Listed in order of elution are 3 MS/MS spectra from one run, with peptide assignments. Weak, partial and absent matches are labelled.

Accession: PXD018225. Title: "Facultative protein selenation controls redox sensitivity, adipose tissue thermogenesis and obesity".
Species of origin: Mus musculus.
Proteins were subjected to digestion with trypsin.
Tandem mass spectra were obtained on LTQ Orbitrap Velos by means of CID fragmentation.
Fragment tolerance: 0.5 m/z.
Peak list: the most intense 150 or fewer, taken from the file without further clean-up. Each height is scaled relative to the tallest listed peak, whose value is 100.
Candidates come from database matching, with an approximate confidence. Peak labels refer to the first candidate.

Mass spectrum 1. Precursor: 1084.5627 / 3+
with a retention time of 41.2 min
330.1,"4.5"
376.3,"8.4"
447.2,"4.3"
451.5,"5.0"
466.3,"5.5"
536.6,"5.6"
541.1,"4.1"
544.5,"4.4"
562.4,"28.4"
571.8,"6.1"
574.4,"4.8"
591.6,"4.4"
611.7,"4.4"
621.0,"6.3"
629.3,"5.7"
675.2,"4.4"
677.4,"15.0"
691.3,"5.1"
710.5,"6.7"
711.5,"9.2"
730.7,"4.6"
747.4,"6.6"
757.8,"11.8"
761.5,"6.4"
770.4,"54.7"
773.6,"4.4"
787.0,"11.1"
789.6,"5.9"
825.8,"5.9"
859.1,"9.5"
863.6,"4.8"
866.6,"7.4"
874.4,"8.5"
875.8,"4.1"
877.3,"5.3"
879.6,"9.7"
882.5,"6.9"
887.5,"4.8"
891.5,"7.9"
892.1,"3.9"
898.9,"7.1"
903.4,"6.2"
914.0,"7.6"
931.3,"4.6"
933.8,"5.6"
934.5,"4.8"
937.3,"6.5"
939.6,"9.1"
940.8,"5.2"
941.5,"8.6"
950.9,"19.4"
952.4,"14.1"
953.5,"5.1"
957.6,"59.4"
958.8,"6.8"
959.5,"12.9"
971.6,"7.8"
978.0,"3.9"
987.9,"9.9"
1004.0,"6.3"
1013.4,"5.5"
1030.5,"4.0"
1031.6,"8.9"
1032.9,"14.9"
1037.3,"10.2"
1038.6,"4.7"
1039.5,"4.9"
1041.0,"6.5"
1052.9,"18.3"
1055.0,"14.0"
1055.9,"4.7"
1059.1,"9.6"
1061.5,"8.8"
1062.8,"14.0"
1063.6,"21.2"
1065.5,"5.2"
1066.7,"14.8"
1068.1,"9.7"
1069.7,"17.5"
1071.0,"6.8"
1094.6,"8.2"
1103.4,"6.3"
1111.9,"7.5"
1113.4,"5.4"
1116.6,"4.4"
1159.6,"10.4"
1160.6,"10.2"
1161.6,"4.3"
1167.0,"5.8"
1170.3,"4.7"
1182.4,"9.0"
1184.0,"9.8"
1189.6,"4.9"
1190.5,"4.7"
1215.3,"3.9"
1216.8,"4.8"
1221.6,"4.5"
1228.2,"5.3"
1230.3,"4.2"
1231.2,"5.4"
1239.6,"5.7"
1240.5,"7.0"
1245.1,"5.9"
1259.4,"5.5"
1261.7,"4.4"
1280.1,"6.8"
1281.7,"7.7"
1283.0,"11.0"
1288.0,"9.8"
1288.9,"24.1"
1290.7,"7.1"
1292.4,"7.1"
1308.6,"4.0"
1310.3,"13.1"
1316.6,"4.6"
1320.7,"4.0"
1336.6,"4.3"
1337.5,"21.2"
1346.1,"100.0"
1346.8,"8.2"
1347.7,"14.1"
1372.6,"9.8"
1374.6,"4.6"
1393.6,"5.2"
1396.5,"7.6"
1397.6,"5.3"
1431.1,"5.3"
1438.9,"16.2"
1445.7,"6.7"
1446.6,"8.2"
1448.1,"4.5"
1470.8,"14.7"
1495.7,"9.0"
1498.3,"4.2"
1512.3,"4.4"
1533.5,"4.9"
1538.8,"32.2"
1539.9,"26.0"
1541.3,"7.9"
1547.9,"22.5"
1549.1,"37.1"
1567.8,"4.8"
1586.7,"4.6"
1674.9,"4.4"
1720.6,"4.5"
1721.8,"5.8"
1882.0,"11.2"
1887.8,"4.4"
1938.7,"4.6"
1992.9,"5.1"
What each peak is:
376.3,y1
562.4,y3
677.4,y4
1538.8,y9
941.5,y12(2+)
1283.0,y19(2+)
574.4,b3
874.4,b7
1030.5,b9
1159.6,b10
1470.8,b13
987.9,b17(2+)
1288.0,b20(2+)
1346.1,b21(2+)
1438.9,b23(2+)
1539.9,y9 13C
Sequences that fit:
1) (+229.16)-NETGGGEGVEVLVNEPYEK(+229.16)DDGEK(+229.16), likely, 80%

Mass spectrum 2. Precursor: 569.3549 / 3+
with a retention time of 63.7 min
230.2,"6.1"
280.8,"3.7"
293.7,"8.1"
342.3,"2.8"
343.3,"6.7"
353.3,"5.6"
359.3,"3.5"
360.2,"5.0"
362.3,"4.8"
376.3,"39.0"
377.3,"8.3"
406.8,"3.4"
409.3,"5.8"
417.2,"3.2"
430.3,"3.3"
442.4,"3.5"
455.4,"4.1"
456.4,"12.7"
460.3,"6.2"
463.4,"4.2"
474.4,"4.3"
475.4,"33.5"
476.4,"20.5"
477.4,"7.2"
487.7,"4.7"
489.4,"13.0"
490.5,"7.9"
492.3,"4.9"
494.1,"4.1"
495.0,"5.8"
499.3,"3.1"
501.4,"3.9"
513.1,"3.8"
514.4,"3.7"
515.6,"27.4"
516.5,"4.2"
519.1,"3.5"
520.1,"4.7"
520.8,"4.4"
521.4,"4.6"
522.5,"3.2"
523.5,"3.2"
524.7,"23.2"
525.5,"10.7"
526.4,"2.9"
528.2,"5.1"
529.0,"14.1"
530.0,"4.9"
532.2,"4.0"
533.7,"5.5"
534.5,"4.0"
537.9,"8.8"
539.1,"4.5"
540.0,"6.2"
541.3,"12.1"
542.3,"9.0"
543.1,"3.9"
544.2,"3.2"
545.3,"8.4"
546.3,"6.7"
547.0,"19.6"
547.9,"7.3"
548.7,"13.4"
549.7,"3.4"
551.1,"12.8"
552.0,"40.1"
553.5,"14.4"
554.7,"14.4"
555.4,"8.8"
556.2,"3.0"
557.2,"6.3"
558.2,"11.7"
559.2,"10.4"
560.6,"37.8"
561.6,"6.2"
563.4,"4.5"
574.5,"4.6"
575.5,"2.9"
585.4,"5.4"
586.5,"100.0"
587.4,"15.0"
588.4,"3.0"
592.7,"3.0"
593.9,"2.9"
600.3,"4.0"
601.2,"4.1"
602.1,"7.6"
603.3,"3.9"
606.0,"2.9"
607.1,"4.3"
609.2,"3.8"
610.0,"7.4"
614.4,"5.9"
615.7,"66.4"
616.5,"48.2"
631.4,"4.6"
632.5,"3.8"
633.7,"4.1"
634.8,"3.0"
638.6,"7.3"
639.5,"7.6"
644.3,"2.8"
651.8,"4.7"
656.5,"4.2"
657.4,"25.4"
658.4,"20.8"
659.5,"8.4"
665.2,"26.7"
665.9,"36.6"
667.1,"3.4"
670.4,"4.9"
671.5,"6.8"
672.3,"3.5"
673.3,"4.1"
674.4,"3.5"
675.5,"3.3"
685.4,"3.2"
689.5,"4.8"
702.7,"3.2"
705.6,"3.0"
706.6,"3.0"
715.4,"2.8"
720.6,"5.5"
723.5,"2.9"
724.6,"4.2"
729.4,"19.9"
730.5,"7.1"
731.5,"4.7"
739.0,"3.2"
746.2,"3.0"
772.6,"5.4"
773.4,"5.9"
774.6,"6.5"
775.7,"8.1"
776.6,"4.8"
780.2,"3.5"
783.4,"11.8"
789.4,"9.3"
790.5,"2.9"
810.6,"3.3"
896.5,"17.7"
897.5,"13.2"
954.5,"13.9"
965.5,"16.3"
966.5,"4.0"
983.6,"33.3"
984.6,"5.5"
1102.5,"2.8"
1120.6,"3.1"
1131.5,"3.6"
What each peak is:
376.3,y1
489.4,y2
586.5,y3
293.7,y3(2+)
723.5,y4
810.6,y5
442.4,b2
670.4,b3
783.4,b4
896.5,b5
983.6,b6
1120.6,b7
560.6,b7(2+)
665.9,b9(2+)
965.5,b6-18
552.0,b7-18(2+)
377.3,y1 13C
587.4,y3 13C
966.5,b6-18 13C
984.6,b6 13C
Sequences that fit:
1) (+229.16)-VIC(+125.05)ILSHPIK(+229.16), near certain, 99%
Intensity explained: 29%
Protein's organism: Mus musculus

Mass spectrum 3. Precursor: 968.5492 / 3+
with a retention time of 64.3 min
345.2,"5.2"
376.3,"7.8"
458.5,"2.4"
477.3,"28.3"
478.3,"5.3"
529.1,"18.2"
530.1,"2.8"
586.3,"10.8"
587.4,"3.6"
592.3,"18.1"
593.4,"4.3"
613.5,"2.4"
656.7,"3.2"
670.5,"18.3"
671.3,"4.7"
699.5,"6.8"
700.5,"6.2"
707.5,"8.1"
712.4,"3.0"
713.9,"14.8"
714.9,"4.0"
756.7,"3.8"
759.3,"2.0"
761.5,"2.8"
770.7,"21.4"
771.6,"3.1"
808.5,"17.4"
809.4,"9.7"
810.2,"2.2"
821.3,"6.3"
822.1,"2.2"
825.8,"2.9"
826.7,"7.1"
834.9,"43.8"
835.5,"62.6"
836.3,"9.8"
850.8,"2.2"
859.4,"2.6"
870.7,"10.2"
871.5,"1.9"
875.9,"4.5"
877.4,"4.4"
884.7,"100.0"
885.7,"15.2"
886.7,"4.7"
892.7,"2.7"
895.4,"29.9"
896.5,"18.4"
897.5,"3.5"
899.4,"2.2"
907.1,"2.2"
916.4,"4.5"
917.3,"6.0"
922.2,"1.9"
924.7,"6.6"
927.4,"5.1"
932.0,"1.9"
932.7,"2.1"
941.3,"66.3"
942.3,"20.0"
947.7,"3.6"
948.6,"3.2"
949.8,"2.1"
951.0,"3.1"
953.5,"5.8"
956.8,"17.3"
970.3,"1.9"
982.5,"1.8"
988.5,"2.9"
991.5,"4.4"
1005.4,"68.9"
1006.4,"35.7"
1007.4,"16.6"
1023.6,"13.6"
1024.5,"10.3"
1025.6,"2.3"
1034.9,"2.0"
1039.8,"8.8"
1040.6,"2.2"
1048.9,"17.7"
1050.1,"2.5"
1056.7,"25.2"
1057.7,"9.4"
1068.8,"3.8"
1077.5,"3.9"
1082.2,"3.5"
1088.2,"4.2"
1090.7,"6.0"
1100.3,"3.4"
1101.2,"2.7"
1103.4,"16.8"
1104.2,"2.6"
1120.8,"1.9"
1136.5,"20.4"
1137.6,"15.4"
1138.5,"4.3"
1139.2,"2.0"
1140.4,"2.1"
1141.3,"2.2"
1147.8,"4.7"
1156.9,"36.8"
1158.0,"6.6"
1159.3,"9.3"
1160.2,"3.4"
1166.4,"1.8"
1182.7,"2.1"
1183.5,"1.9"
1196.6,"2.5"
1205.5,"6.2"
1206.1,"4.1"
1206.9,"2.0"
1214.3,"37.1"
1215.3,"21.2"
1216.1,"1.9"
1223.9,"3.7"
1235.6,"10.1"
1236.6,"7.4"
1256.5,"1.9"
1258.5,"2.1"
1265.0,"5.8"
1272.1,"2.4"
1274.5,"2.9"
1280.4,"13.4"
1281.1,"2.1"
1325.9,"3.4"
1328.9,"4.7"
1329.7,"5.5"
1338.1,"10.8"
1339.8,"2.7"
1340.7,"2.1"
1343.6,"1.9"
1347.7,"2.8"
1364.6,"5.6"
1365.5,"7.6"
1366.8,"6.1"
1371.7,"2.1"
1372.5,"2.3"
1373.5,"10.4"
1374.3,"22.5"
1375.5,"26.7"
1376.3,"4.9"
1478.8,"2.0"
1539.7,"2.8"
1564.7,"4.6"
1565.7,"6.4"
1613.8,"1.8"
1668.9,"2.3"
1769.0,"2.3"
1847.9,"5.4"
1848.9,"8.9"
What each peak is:
376.3,y1
477.3,y2
592.3,y3
707.5,y4
808.5,y5
895.4,y6
1023.6,y7
1136.5,y8
1235.6,y9
1364.6,y10
1564.7,y12
1847.9,y15
1103.4,y16(2+)
1280.4,y19(2+)
345.2,b1
586.3,b3
699.5,b4
1056.7,b5
529.1,b5(2+)
1339.8,b8
670.5,b8(2+)
713.9,b9(2+)
770.7,b10(2+)
1668.9,b11
834.9,b11(2+)
884.7,b12(2+)
941.3,b13(2+)
1005.4,b14(2+)
1048.9,b15(2+)
1156.9,b17(2+)
1214.3,b18(2+)
877.4,y6-18
1039.8,b15-18(2+)
478.3,y2 13C
587.4,b3 13C
593.4,y3 13C
809.4,y5 13C
896.5,y6 13C
1024.5,y7 13C
1057.7,b5 13C
1137.6,y8 13C
1236.6,y9 13C
1340.7,b8 13C
Sequences that fit:
1) (+229.16)-DLQIK(+229.16)PGESLEVIQSTDDTK(+229.16), near certain, 99%
Intensity explained: 57%
Protein's organism: Mus musculus